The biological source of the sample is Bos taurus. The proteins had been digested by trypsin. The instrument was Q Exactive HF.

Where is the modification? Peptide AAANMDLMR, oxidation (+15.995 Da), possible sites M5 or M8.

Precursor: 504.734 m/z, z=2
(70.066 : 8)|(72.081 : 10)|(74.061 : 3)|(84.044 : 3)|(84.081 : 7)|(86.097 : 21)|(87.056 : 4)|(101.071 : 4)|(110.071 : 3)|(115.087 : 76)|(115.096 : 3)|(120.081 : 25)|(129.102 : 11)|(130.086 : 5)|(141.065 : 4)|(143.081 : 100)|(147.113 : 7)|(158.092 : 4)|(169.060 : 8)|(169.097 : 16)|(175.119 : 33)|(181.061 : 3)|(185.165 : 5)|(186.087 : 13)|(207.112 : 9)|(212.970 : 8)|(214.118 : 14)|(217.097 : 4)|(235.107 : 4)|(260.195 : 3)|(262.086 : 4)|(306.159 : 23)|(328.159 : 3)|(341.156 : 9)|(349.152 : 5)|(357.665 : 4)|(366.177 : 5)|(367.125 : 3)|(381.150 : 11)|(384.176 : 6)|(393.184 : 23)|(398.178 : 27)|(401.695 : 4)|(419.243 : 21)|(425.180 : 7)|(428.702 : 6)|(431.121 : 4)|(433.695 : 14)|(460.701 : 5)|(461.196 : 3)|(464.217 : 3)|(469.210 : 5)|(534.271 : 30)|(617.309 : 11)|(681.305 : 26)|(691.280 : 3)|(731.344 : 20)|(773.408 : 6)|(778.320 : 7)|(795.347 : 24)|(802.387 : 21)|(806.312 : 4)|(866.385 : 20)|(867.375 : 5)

So it is M5: AAANM(+15.99)DLMR. The evidence from y2 at 306.159, y3 at 419.243 and y4 at 534.271 fits M5 and not M8.

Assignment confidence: 99%
Fragment ions: [(86.097, "Imm-L/I"), (87.056, "Imm-N"), (115.087, "a2"), (143.081, "b2"), (158.092, "y1-NH3"), (175.119, "y1"), (186.087, "int(AN)"), (214.118, "b3"), (262.086, "int(NM(+15.99))"), (306.159, "y2"), (328.159, "b4"), (341.156, "y5++"), (366.177, "y6-CH4SO++"), (398.178, "y6++"), (401.695, "y7-CH4SO++"), (419.243, "y3"), (425.180, "y7-NH3++"), (433.695, "y7++"), (460.701, "y8-NH3++"), (469.210, "y8++"), (534.271, "y4"), (617.309, "y5-CH4SO"), (681.305, "y5"), (731.344, "y6-CH4SO"), (778.320, "y6-NH3"), (795.347, "y6"), (802.387, "y7-CH4SO"), (866.385, "y7")]